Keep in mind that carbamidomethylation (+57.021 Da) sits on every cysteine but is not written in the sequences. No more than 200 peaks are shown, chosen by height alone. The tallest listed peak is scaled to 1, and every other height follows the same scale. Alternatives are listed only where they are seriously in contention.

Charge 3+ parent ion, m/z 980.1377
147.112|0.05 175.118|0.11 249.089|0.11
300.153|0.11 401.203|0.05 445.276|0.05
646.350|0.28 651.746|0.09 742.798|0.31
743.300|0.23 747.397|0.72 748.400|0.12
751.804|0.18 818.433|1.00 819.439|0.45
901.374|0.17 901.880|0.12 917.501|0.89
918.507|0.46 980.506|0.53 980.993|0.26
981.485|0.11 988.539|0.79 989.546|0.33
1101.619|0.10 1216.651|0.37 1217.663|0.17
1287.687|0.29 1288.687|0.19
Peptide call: SM(+15.99)TSHRSGETEDTTIADLAVATNSGQIK as its M+2 isotope
Match probability: 85%
Other contenders: none found
Modifications: oxidation on M2
Elemental formula: C118H198N36O49S
Calculated monoisotopic mass: 2935.3829 Da
Cleavages seen: 10 of 27
Measured neutral mass: 2937.391 Da (M+2 peak)
Explained peaks: 147.11 y1 +K; 445.28 y4 +GQI; 646.35 y6 +NS; 747.40 y7 +T; 818.43 y8 +A; 917.50 y9 +V; 988.54 y10 +A; 1101.62 y11 +L; 1216.65 y12 +D; 1287.69 y13 +A; 401.20 y8-NH3²⁺; 249.09 internal M(+15.99)T; 300.15 internal IAD; 748.40 y7 13C; 819.44 y8 13C; 918.51 y9 13C; 989.55 y10 13C; 1217.66 y12 13C; 1288.69 y13 13C

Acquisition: enzyme=trypsin. Note that the instrument was Q Exactive.